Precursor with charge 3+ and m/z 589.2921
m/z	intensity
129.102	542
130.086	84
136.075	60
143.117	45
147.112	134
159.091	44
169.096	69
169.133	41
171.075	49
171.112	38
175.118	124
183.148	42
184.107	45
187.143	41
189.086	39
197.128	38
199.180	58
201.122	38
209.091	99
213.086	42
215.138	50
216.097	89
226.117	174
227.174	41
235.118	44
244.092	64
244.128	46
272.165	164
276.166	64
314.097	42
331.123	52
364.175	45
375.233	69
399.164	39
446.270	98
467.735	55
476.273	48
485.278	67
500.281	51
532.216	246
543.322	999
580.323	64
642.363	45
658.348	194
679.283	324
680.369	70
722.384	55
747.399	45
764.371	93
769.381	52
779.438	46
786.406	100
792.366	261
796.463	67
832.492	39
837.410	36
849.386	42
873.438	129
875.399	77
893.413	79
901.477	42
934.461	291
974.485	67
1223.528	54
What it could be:
- ERMDFLTSQDPAVTR (confidence 0.99)
Mods: none
Molecular formula: C74H120N22O26S
Theoretical neutral mass: 1764.8465 Da
Precursor error: +4.5 ppm
Intensity explained: 59%
Source protein: IQ motif containing GTPase activating protein 1 (IQGAP1, A0A671W2W0)
Residues the ladder does not order: E1-D4
Peak annotations:
129.102	542	unassigned
130.086	84	unassigned
136.075	60	unassigned
143.117	45	int AV-CO
147.112	134	unassigned
159.091	44	unassigned
169.096	69	int PA
169.133	41	unassigned
171.075	49	int TS-H2O
171.112	38	int AV
175.118	124	y1
183.148	42	unassigned
184.107	45	unassigned
187.143	41	int LT-CO
189.086	39	int TS
197.128	38	int LT-H2O
199.180	58	unassigned
201.122	38	int VT
209.091	99	unassigned
213.086	42	int DP
215.138	50	int LT
216.097	89	int SQ
226.117	174	unassigned
227.174	41	unassigned
235.118	44	unassigned
244.092	64	int QD
244.128	46	unassigned
272.165	164	y5(2+)
276.166	64	y2
314.097	42	unassigned
331.123	52	int SQD
364.175	45	unassigned
375.233	69	y3
399.164	39	unassigned
446.270	98	y4
467.735	55	unassigned
476.273	48	unassigned
485.278	67	unassigned
500.281	51	unassigned
532.216	246	b4
543.322	999	y5
580.323	64	unassigned
642.363	45	unassigned
658.348	194	y6
679.283	324	b5
680.369	70	unassigned
722.384	55	unassigned
747.399	45	unassigned
764.371	93	a6
769.381	52	y7-NH3
779.438	46	unassigned
786.406	100	y7
792.366	261	b6
796.463	67	unassigned
832.492	39	unassigned
837.410	36	unassigned
849.386	42	unassigned
873.438	129	y8
875.399	77	b7-H2O
893.413	79	b7
901.477	42	unassigned
934.461	291	unassigned
974.485	67	y9
1223.528	54	b10

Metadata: This one is from Sparus aurata. Experimental condition: material: skin mucus; treatment: hypoxia. The peptides result from digestion with trypsin. Acquisition instrument: Q Exactive.